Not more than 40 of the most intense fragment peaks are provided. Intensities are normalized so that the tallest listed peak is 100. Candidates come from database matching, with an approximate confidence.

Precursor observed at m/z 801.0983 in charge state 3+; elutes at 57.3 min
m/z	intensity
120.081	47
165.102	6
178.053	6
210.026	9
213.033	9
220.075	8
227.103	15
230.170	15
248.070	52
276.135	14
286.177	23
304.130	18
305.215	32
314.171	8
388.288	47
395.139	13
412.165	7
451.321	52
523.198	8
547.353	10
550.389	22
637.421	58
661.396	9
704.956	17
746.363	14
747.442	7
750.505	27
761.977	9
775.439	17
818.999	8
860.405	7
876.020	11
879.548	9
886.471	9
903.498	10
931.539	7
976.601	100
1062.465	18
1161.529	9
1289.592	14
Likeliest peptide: SC(cam)FQQNNNK(tmtpro)PEISVK(tmtpro)
Assignment confidence: very strong, 99%
Runners-up: none found
Elemental formula: C91[13C]14H171N25[15N]4O32S
Theoretical neutral mass: 2400.2717 Da
Precursor error: +0.6 ppm
Backbone bonds with an ion: 13 of 14
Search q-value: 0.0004
Protein match: Utrophin (Utrn, E9Q6R7)
Residues: 3020-3034
Observed mass: 2400.273 Da
What each peak is:
  120.081 immonium F
  220.075 a2
  227.103 PE internal
  248.070 b2
  276.135 FQ internal
  305.215 cleaved tag
  395.139 b3
  451.321 y1
  523.198 b4
  547.353 NK(tmtpro) internal
  550.389 y2
  637.421 y3
  661.396 NNK(tmtpro) internal
  704.956 y7^2+
  750.505 y4
  761.977 y8^2+
  775.439 NNNK(tmtpro) internal
  818.999 y9^2+
  876.020 y10^2+
  879.548 y5
  931.539 y11-NH3^2+
  976.601 y6

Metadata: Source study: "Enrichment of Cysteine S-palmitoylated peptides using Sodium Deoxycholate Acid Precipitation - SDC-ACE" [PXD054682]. Organisms in this study: Acyrthosiphon pisum and Mus musculus. Peptides were produced with trypsin as the protease. Fragmentation type: HCD.